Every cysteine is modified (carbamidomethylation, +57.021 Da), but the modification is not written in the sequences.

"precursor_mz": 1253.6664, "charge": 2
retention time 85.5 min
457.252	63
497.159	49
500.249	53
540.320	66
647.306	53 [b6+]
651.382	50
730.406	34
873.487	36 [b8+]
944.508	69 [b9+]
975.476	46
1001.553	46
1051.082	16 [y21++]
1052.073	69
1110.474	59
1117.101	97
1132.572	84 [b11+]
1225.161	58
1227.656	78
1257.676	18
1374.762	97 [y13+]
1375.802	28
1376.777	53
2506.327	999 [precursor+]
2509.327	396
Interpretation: YIEPGSILAGMPATALFDIVNVSK
Posterior probability: 0.60
Next best: -

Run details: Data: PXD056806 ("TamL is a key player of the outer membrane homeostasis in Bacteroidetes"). Sample organism: Flavobacterium johnsoniae. Sample conditions: medium: CYE medium. Protein digestion was performed with trypsin. Recorded on timsTOF Pro.